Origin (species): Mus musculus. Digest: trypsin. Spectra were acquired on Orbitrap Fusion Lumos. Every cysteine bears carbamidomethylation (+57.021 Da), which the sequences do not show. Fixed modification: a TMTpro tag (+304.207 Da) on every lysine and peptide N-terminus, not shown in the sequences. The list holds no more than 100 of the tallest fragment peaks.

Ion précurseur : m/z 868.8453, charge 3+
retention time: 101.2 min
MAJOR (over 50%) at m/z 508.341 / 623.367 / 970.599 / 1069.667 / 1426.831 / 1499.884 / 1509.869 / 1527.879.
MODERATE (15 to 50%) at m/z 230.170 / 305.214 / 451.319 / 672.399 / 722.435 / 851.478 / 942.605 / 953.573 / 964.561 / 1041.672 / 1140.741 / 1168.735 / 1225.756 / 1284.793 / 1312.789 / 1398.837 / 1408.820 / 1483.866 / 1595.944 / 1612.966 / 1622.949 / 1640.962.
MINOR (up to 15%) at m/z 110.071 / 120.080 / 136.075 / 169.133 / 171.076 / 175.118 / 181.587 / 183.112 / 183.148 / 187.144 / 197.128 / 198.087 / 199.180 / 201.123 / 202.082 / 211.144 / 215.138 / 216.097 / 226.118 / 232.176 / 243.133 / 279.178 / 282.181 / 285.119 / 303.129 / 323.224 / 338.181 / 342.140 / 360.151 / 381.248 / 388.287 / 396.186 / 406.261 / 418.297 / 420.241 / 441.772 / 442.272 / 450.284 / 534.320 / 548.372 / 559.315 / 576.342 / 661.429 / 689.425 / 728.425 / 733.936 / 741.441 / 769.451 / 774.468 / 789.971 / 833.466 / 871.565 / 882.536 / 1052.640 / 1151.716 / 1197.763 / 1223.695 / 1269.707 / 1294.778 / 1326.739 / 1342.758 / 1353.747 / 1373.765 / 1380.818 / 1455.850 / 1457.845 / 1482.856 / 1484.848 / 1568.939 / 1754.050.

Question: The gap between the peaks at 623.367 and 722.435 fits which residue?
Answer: Observed 99.068, residue mass 99.068, matched to valine (V).

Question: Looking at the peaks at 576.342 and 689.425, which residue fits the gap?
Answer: The step is 113.083; leucine or isoleucine (L/I) has residue mass 113.084 and matches it.

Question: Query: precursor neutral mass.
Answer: With 1.00728 as the proton mass, (m/z − 1.00728) × 3 = 2603.514 Da.

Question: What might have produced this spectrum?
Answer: DRLPLAVVGSNTIIEVN[Deamidated]GK (99%)

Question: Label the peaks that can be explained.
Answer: b11+ 1426.831; y2+ 508.341; b12+ 1527.879; y3+ 623.367; b12-H2O+ 1509.869; b7+ 1069.667; a12+ 1499.884; b6+ 970.599; b10+ 1312.789; b8+ 1168.735; b9+ 1225.756; a7+ 1041.672; y4+ 722.435; y1+ 451.319; a8+ 1140.741; a10+ 1284.793; b13+ 1640.962; y5+ 851.478; y6+ 964.561; b11-H2O+ 1408.820; a13+ 1612.966; b6-NH3+ 953.573; a6+ 942.605; a11+ 1398.837; b3-NH3+ 672.399; tag ion 305.214; b13-H2O+ 1622.949; b10-H2O+ 1294.778; b4-NH3+ 769.451; b1+ 420.241; b2+ 576.342; internal-TI 215.138; b7-NH3+ 1052.640; b14+ 1754.050; internal-IE 243.133; b2-NH3+ 559.315; b5-NH3+ 882.536; internal-NT 216.097; internal-TI-CO 187.144; internal-NT-H2O 198.087; y5-H2O+ 833.466; internal-LP-CO 183.148; internal-LP 211.144; internal-PLA 282.181; internal-SN 202.082; b3+ 689.425; internal-SNT-H2O 285.119; b8-NH3+ 1151.716; internal-GSNT 360.151; a3+ 661.429; a9+ 1197.763; internal-TI-H2O 197.128; b5++ 450.284; internal-PLAV 381.248; b5-NH3++ 441.772; internal-SNT 303.129

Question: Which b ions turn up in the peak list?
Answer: b1, b2, b3, b5, b6, b7, b8, b9, b10, b11, b12, b13 and b14.

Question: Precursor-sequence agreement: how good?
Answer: The m/z should be 868.8454 in theory, so the error is -0.1 ppm.

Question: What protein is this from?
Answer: Septin-7 (Septin7, O55131), residues 241 to 259.

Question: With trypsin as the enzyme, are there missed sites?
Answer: 1: after R2.